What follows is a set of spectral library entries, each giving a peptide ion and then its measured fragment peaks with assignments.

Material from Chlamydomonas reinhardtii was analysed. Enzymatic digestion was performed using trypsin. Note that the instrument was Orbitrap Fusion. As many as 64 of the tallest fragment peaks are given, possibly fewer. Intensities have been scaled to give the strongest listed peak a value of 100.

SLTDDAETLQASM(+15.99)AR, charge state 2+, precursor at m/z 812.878
143.053/18
173.128/64 "a2"
175.119/21 "y1"
201.123/44 "b2"
219.608/19
254.336/19
265.539/19
288.885/19
332.108/35 "internal TDD"
335.721/18
373.180/20
403.145/18 "internal TDDA"
409.188/27
480.224/23 "y4"
487.263/21 "y5-CH4SO"
507.244/19
514.213/25 "b5-H2O"
540.187/18
551.260/63 "y5"
572.729/20
581.084/19
602.934/18
615.323/27 "y6-CH4SO"
622.107/18
639.383/19
662.293/19 "y12^2"
673.180/18
679.319/74 "y6"
689.278/18
707.749/18
712.819/20 "y13^2"
728.311/22
728.404/27 "y7-CH4SO"
733.417/19
742.928/18
751.081/19
792.400/52 "y7"
803.870/19 "parent-H2O^2"
804.370/24 "parent-NH3^2"
829.452/38 "y8-CH4SO"
893.451/100 "y8"
929.084/21
958.496/38 "y9-CH4SO"
961.768/24
968.021/20
1022.496/24 "y9"
1029.222/19
1029.533/31 "y10-CH4SO"
1089.800/20
1093.530/40 "y10"
1095.694/18
1222.330/19
1306.131/21
1323.574/23 "y12"
1359.914/20
1368.311/19
1393.521/19
1417.478/21
1417.593/18
1423.434/20
1449.315/19
1507.525/21
1559.562/18
1605.711/22
Estimated confidence: very strong

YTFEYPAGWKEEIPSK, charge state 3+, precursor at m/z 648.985
112.051/14
120.081/15 "imm(F)"
129.102/14 "y1-H2O"
136.076/100 "imm(Y)"
147.113/16 "y1"
150.783/20
150.786/16
173.487/20
175.978/13
192.102/56
192.481/15
198.717/15
221.128/18 "internal TF-CO"
223.634/19
237.123/80 "a2"
247.108/14 "b2-H2O"
248.664/14
249.123/14 "internal TF"
265.118/31 "b2"
266.447/14
269.119/15
277.118/22 "internal FE"
318.634/15
331.197/74 "y3"
375.887/18
376.186/20
386.805/16
425.966/14
489.070/14
500.851/14
585.787/14
598.884/16
621.329/65 "y11^2"
643.315/20
681.747/14
702.863/56 "y12^2"
722.901/15
767.383/40 "y13^2"
770.909/14
776.628/17
830.464/14 "y7"
839.343/13
840.918/87 "y14^2"
891.438/24 "y15^2"
911.465/19
919.418/17
920.417/18
956.489/13
1049.237/15
1103.749/14
1118.434/14
1132.297/14
1208.713/15
1219.088/15
1241.654/31 "y11"
1268.307/14
1351.641/15
1427.444/14
1690.771/14
1768.107/14
1861.968/17
1879.656/15
1904.975/14
1930.513/14
Estimated confidence: very strong

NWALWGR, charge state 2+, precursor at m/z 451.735
130.065/11
142.061/6
150.782/5
150.785/6
159.092/28 "imm(W)"
161.597/5
175.119/6 "y1"
183.702/4
183.798/4
211.741/4
215.114/4 "y2-NH3"
215.364/4
224.130/4
230.652/4
232.140/5 "y2"
239.081/8
251.096/5
256.108/16
271.186/4
273.134/43 "a2"
280.164/5
282.267/4
284.103/10 "b2-NH3"
289.828/5
301.129/18 "b2"
307.249/5
308.782/5
311.567/4
334.002/5
358.730/4
372.166/7 "b3"
401.194/6 "y3-NH3"
406.851/5
415.064/5
418.219/18 "y3"
435.209/5
454.442/5
489.236/4
495.179/4
524.214/5
524.658/5
531.303/35 "y4"
540.496/5
549.620/5
564.795/5
567.634/4
602.340/100 "y5"
602.954/5
616.986/6
653.931/4
663.314/5
670.456/5
776.496/5
792.253/5
798.404/15
799.568/5
803.465/5
804.740/5
820.463/6
833.514/5
834.385/5
867.378/5
889.146/5
899.270/5
Estimated confidence: very strong